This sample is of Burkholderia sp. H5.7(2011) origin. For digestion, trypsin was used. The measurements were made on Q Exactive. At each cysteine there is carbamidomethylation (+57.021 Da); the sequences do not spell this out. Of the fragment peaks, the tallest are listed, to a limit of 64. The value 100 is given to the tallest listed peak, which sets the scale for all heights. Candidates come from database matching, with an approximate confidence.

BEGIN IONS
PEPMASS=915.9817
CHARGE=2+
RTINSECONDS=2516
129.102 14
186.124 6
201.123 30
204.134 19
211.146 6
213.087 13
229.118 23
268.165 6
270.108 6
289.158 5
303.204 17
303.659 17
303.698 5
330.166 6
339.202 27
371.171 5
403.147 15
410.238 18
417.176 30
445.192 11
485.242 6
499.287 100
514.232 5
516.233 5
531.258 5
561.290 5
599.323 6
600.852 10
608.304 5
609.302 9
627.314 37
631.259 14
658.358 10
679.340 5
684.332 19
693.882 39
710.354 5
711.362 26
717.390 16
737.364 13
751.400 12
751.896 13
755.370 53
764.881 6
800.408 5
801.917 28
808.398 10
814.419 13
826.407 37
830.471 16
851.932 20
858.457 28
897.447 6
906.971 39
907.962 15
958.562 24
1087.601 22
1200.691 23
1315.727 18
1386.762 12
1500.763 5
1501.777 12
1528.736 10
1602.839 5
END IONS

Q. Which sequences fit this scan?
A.
- DLTDADLEKLREEVGK | 99%

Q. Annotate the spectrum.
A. {"y2": 204.13, "y3": 303.20, "y5": 561.29, "y6": 717.39, "y7": 830.47, "y8": 958.56, "y9": 1087.60, "y10": 1200.69, "y10 2+": 600.85, "y11": 1315.73, "y11 2+": 658.36, "y12": 1386.76, "y12 2+": 693.88, "y13": 1501.78, "y13 2+": 751.40, "y14": 1602.84, "y14 2+": 801.92, "y15 2+": 858.46, "b2": 229.12, "b3": 330.17, "b4": 445.19, "b5": 516.23, "b6": 631.26, "b13": 1528.74, "b13 2+": 764.88, "b14 2+": 814.42, "y1-H2O": 129.10, "y2-H2O": 186.12, "b11-NH3 2+": 627.31, "a2": 201.12, "a13": 1500.76, "prec-H2O 2+": 906.97, "internal TDAD": 403.15, "y13 2+ isotope": 751.90}

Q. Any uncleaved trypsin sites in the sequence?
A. Yes, 2: after K9 and R11.

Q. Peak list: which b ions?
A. b2, b3, b4, b5, b6, b13 and b14.

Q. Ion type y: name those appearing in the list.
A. y2, y3, y5, y6, y7, y8, y9, y10, y11, y12, y13, y14 and y15.

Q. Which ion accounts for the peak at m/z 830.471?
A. The ion y7 accounts for m/z 830.471: the last 7 residues (LREEVGK), charge 1+.